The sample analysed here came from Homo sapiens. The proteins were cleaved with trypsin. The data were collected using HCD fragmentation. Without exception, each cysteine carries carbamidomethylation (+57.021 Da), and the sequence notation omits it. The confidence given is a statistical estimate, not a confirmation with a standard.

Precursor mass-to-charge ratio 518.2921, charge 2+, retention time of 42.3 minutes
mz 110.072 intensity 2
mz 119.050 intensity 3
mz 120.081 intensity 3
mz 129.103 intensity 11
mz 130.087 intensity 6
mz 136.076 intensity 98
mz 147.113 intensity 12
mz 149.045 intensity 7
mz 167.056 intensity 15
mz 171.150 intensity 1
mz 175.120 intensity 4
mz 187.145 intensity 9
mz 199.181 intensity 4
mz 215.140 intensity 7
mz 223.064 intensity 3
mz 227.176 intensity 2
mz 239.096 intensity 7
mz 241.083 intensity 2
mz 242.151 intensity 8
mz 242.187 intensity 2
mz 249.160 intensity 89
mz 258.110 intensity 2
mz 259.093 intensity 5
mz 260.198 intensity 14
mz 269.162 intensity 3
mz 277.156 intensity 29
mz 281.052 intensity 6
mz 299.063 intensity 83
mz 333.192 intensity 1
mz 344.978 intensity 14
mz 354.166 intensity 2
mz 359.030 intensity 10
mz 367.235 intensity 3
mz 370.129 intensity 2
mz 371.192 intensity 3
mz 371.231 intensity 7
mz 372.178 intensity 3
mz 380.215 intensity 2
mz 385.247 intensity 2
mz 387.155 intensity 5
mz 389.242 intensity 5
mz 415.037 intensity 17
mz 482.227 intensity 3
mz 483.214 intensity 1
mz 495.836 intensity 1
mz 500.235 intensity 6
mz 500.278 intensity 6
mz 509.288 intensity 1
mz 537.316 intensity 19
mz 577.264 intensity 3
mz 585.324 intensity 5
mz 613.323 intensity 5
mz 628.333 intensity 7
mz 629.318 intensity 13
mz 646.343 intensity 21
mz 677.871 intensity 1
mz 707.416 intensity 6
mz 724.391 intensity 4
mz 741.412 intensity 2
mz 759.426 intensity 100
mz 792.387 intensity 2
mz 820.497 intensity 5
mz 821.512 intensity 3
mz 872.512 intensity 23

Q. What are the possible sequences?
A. YLLQEQ[+0.9840]LK [99%]

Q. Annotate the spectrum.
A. 147.113 = y1+, 260.198 = y2+, 389.242 = y3+, 646.343 = y5+, 759.426 = y6+, 380.215 = y6++, 872.512 = y7+, 277.156 = b2+, 129.103 = y1-H2O+, 130.087 = y1-NH3+, 242.187 = y2-H2O+, 371.231 = y3-H2O+, 628.333 = y5-H2O+, 741.412 = y6-H2O+, 249.160 = a2+, 509.288 = parent-H2O++, 199.181 = int(LL-CO), 227.176 = int(LL), 241.083 = int(EQ[+0.9840]-H2O), 242.151 = int(LQ), 258.110 = int(QE), 259.093 = int(EQ[+0.9840]), 354.166 = int(EQ[+0.9840]L-H2O), 371.192 = int(LQE), 372.178 = int(EQ[+0.9840]L), 387.155 = int(QEQ[+0.9840]), 500.235 = int(LQEQ[+0.9840]), 136.076 = Imm-Y

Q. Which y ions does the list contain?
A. y1, y2, y3, y5, y6 and y7.

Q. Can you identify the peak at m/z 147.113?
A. The ion observed at m/z 147.113 is y1+. It represents the last residue (K), charge 1+.

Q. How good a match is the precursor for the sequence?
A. Referenced to the computed m/z of 518.2897, the error is +4.7 ppm.